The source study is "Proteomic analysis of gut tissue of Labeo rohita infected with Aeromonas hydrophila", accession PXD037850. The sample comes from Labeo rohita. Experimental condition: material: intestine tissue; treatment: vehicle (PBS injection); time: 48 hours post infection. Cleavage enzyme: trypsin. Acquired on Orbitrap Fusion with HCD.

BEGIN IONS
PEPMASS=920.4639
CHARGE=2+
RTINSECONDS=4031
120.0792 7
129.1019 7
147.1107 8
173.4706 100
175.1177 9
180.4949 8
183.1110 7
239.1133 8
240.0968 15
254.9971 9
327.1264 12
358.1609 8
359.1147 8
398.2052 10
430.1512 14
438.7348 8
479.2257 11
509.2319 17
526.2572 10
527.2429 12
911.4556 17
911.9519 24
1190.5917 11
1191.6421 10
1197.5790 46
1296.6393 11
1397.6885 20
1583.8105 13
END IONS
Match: QQSVTVGSTVNFIC[Carbamidomethyl]TAK
Chance of being right: 0.90
Lower-ranked matches: none close
Modified residues: carbamidomethylation on C14; Explained intensity: 50%; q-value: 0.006; Order taken from the database: S3-V4, G7-I13, C14-A16
Ions assigned: 1197.5790 is y11, 911.9519 is parent-NH3^2, 1397.6885 is y13, 911.4556 is parent-H2O^2, 240.0968 is b2-NH3, 1583.8105 is y15, 327.1264 is b3-NH3, 527.2429 is b5-NH3, 479.2257 is y4, 1296.6393 is y12, 526.2572 is b5-H2O, 147.1107 is y1, 239.1133 is b2-H2O, 129.1019 is y1-H2O, 120.0792 is Imm-F